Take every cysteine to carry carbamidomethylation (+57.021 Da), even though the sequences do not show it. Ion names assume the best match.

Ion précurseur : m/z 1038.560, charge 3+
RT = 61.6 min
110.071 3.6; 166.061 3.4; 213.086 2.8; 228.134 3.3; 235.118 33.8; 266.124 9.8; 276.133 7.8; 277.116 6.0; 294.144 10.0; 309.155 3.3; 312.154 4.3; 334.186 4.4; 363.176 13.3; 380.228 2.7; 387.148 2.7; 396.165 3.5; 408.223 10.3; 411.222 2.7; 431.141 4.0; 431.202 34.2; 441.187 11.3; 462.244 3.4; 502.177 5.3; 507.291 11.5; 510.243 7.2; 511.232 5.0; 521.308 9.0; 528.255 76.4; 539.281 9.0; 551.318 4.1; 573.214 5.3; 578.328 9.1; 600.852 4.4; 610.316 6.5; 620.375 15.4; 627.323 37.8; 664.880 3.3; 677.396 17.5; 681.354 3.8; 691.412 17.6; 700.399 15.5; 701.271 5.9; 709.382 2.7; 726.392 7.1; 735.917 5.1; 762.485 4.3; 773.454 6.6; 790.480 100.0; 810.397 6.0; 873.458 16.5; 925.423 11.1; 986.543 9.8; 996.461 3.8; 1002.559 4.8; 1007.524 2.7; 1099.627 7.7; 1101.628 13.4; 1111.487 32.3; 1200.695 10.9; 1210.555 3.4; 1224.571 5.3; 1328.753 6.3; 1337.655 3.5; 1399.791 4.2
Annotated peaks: [(294.144, "y2"), (431.202, "y3"), (528.255, "y4"), (627.323, "y5"), (726.392, "y6"), (873.458, "y7"), (986.543, "y8"), (1099.627, "y9"), (521.308, "b5"), (620.375, "b6"), (691.412, "b7"), (790.480, "b8"), (1002.559, "b10"), (1101.628, "b11"), (1200.695, "b12"), (1328.753, "b13"), (1399.791, "b14"), (276.133, "y2-H2O"), (277.116, "y2-NH3"), (510.243, "y4-H2O"), (511.232, "y4-NH3"), (773.454, "b8-NH3"), (762.485, "a8"), (213.086, "int. PD"), (228.134, "int. VQ"), (235.118, "int. PH"), (266.124, "int. HQ"), (309.155, "int. PPN"), (312.154, "int. VPD"), (334.186, "int. VPH"), (363.176, "int. PHQ"), (387.148, "int. AAED"), (408.223, "int. PPNV"), (411.222, "int. VPDV"), (431.141, "int. EDAD"), (462.244, "int. VPHQ"), (507.291, "int. PPNVV"), (539.281, "int. PDVVQ"), (578.328, "int. PPNVVA"), (610.316, "int. PDVVQA"), (110.071, "imm. H")]
Peptide: LPPNVVAVPDVVQAAEDADILIFVVPHQF with an M+1 precursor
Posterior probability: 90%
Alternative assignments: -
Modified residues: none; Monoisotopic mass: 3111.6645 Da; Explained intensity: 77%; Bond coverage: 17 of 28; Species: Homo sapiens

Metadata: This one is from Homo sapiens. How were the ions fragmented? By HCD.